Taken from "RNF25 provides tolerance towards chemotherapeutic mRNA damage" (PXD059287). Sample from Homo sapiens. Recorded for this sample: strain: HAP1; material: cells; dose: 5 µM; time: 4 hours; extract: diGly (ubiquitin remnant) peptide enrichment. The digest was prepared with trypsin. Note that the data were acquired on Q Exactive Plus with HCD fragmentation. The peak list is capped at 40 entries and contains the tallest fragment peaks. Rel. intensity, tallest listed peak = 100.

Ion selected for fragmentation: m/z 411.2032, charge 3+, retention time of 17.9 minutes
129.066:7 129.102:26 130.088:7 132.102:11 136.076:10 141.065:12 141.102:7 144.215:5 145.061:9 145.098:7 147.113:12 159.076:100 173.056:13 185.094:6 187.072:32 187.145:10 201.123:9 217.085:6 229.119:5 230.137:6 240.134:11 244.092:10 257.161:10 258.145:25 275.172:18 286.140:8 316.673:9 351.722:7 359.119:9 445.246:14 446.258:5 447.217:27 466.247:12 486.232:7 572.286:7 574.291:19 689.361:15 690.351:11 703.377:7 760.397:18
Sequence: DAGDLAK[GG]GDQK
Confidence: 0.99
Alternatives: none
Modified residues: a diglycine remnant of ubiquitin on K7; Chemical formula: C49H82N16O21; Calculated mass: 1230.5840 Da; Bonds covered: 8 of 10; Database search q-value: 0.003; Source protein: Exosome RNA helicase MTR4 (MTREX, P42285); Position in protein: 352-362; Species: Homo sapiens; Measured neutral mass: 1230.588 Da; Order not fixed by the main ion series: D1-A2, G8-D9
Fragment matches: 129.066 int AG | 129.102 y1-18 | 130.088 y1-17 | 145.061 int GD-28 | 147.113 y1 | 159.076 a2 | 173.056 int GD | 187.072 b2 | 201.123 int DL-28 | 229.119 int DL | 244.092 b3 | 257.161 y2-18 | 258.145 y2-17 | 275.172 y2 | 286.140 int GDL | 359.119 b4 | 447.217 y4 | 486.232 int AK[GG]GD | 689.361 y5 | 760.397 y6